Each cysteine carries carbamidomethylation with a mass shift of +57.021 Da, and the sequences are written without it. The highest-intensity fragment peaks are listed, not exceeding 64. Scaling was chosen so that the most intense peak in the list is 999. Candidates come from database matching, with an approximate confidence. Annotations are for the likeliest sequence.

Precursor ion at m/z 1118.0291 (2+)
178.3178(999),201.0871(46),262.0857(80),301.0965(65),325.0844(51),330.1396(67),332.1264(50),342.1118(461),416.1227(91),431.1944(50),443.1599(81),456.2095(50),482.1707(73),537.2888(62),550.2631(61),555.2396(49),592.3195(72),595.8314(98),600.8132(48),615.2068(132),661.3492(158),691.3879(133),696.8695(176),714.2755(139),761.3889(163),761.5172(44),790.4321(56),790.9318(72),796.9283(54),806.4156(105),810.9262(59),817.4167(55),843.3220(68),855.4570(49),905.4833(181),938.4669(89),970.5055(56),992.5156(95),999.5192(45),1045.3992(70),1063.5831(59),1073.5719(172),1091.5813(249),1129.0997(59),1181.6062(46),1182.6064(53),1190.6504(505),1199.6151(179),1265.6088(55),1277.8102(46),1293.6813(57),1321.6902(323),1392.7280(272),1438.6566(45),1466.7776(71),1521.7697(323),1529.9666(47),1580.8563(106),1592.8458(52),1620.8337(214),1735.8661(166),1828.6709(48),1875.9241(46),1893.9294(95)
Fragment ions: [(342.1118, "y2 +CY"), (443.1599, "y3 +T"), (615.2068, "y5 +DG"), (714.2755, "y6 +V"), (843.3220, "y7 +E"), (1045.3992, "y9 +MA"), (592.3195, "b6"), (691.3879, "b7 +V"), (806.4156, "b8 +N(deam)"), (905.4833, "b9 +V"), (992.5156, "b10 +S"), (1091.5813, "b11 +V"), (1190.6504, "b12 +V"), (595.8314, "b12 2+"), (1321.6902, "b13 +M"), (661.3492, "b13 2+"), (1392.7280, "b14 +A"), (696.8695, "b14 2+"), (1521.7697, "b15 +E"), (761.3889, "b15 2+"), (1620.8337, "b16 +V"), (810.9262, "b16 2+"), (1735.8661, "b17 +D"), (1893.9294, "b19 +GT"), (482.1707, "y4-H2O"), (1073.5719, "b11-H2O"), (537.2888, "b11-H2O 2+"), (1875.9241, "b19-H2O"), (938.4669, "b19-H2O 2+"), (1063.5831, "a11"), (1592.8458, "a16"), (201.0871, "AE internal"), (262.0857, "TC internal"), (332.1264, "MAE internal"), (431.1944, "VMAE internal"), (550.2631, "PTHVN(deam) internal")]
Suggested sequence: AGKPTHVN(deam)VSVVMAEVDGTCY (0.99)
Molecular formula: C95H151N25O33S2 | Calculated monoisotopic mass: 2234.0348 Da | Precursor error: +4.0 ppm | Explained intensity: 66% | Backbone bonds with an ion: 14 of 20 | From protein: Isoform 1 of Immunoglobulin heavy constant alpha 1 (IGHA1, P01876-1) | Position in protein: 333-353 | Order taken from the database: A1-H6, C20-Y21

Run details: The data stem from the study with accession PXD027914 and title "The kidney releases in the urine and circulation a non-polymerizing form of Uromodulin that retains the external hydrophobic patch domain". Sample origin: Homo sapiens. The sample: method: Orbitrap Fusion Lumos, chymotrypsin digest, EThcD. The protease used was chymotrypsin. Which fragmentation method? HCD.